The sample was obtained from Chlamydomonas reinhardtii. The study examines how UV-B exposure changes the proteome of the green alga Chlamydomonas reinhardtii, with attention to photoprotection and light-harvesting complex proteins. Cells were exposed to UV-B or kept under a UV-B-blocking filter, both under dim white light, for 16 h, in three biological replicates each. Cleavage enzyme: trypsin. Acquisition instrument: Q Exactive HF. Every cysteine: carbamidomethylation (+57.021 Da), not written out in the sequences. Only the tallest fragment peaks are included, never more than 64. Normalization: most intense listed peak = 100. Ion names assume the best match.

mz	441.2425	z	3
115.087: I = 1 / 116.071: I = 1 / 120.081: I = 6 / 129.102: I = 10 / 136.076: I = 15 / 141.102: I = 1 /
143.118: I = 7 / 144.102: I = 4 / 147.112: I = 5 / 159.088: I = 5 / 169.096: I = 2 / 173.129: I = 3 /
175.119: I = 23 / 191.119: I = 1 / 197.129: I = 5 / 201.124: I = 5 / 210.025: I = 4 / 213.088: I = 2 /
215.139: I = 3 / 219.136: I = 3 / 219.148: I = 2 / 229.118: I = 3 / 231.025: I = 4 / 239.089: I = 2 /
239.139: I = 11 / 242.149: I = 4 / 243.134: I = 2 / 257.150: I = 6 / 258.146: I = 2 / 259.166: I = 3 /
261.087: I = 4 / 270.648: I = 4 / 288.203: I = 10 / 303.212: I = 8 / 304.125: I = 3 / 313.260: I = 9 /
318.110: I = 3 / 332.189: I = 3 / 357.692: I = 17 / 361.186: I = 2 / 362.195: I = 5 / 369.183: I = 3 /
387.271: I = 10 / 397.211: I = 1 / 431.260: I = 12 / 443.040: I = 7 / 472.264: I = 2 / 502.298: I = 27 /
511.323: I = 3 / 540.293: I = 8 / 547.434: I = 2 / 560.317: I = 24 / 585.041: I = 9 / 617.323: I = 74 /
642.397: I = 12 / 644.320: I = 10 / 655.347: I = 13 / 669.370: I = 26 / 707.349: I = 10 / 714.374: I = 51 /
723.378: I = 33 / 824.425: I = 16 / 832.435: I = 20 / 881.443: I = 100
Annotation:
175.119: y1+ +R
303.212: y2+ +K
560.317: y4+ +QE
723.378: y5+ +Y
362.195: y5++
824.425: y6+ +T
881.443: y7+ +G
257.150: b2+ +(ac)-TI
239.139: b2-H2O+
116.071: a1+
242.149: internal AIG
136.076: immonium Y
Sequence: (ac)-TIAIGTYQEKR
Certainty: confident, 99%
Alternatives: none found
Modifications: acetylation on the N-terminus | Molecular formula: C58H96N16O19 | Calculated mass: 1320.7038 Da | Mass error: +1.4 ppm | From protein: Photosystem II D2 protein (psbD, P06007) | Residues: 2-12